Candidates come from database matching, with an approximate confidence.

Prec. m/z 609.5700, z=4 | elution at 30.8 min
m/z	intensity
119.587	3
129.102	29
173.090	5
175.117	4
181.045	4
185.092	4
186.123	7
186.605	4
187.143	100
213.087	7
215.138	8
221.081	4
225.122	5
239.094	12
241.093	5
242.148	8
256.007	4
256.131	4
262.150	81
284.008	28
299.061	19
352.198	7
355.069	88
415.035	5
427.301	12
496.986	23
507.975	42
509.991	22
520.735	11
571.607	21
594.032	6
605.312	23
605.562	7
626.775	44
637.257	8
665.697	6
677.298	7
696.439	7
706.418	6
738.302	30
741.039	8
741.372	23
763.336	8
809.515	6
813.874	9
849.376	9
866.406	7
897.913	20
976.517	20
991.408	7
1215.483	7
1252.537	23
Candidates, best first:
1) TIGKKLPATTATPDSSKTEMDSR	high, 90%
Molecular formula: C101H175N29O38S
Calculated mass: 2434.2374 Da
Intensity explained: 52%
Protein match: SH3 domain-containing kinase-binding protein 1 (SH3KBP1, Q96B97)
Protein's organism: Homo sapiens
Fragment matches:
m/z 173.090: internal-AT
m/z 175.117: y1
m/z 185.092: internal-PD-CO
m/z 186.123: internal-GK
m/z 187.143: a2
m/z 213.087: internal-PD
m/z 215.138: b2
m/z 262.150: y2
m/z 427.301: internal-IGKK
m/z 520.735: y9++
m/z 605.312: precursor-NH3++++
m/z 605.562: precursor-NH3++++ iso1
m/z 626.775: y11++
m/z 637.257: y5
m/z 677.298: y12++
m/z 738.302: y6
m/z 741.039: y21+++
m/z 763.336: y14++
m/z 809.515: b8
m/z 813.874: y15++
m/z 849.376: y16++
m/z 866.406: y7
m/z 897.913: y17++
m/z 1252.537: y11

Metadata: This sample is of Homo sapiens origin. The sample was digested using trypsin. MS/MS fragmentation: HCD.